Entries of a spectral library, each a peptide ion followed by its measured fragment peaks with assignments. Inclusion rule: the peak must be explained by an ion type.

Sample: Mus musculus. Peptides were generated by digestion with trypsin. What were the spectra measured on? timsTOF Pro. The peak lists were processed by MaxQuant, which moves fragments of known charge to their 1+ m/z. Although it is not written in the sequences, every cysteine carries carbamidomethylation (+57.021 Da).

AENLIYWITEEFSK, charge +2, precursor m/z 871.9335
315.132	69	b3
360.137	16	internal TEE
381.206	30	y3
400.219	43	a4
428.214	62	b4
463.233	13	internal IYW
470.256	19	internal ENLI
510.250	31	y4
541.293	15	b5
687.327	15	b6-NH3
704.360	17	b6
740.343	34	y6
853.429	43	y7
863.419	11	p-NH3²⁺
1039.505	84	y8
1202.570	100	y9
1315.665	24	y10
Assignment confidence: high

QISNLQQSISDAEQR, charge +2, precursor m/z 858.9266
312.150	5	b3-NH3
329.179	5	b3
425.211	7	b4-H2O
426.197	33	b4-NH3
443.223	21	b4
503.253	18	y4
528.312	9	a5
556.300	28	b5
581.276	8	y10²⁺
618.284	21	y5
656.370	5	a6
667.353	7	b6-NH3
684.363	7	b6
705.313	97	y6
818.392	41	y7
905.432	57	y8
1015.464	13	y9-H2O
1033.486	85	y9
1161.550	31	y10
1274.638	10	y11
1475.695	12	y13
1588.774	17	y14
1716.850	100	p
Assignment confidence: high